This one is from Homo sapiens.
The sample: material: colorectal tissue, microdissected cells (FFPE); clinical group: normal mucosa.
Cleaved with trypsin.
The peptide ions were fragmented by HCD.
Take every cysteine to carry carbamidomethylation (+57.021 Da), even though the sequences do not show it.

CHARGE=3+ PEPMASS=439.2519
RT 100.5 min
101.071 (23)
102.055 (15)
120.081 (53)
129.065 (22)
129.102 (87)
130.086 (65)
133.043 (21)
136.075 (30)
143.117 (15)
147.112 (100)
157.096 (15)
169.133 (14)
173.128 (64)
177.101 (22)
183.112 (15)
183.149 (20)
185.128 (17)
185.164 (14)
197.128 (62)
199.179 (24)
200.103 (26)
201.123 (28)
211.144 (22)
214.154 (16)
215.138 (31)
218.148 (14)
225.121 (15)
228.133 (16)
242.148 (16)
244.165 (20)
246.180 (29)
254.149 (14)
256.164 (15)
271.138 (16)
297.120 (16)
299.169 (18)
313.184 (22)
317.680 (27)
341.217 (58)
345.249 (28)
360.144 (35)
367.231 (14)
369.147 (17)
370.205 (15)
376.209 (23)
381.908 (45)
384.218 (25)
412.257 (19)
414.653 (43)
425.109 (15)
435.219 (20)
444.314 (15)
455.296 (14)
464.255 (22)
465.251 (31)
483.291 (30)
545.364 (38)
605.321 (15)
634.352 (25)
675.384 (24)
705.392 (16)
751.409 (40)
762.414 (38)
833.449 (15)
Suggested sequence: VGAALAAGCTVVVK, 99%
Error: +0.7 ppm | Explained intensity: 40% | Bonds covered: 12 of 13 | Protein match: Succinate-semialdehyde dehydrogenase, mitochondrial (ALDH5A1, P51649) | Organism: Homo sapiens | Precursor neutral mass: 1314.734 Da
Peak identities: 147.112: y1, 246.180: y2, 345.249: y3, 173.128: y3^2, 444.314: y4, 545.364: y5, 705.392: y6, 762.414: y7, 833.449: y8, 157.096: b2, 228.133: b3, 299.169: b4, 412.257: b5, 483.291: b6, 130.086: y1-NH3, 129.102: a2, 455.296: a6, 200.103: internal-GAA, 256.164: internal-AAL, 313.184: internal-GAAL, 133.043: C(cam) immonium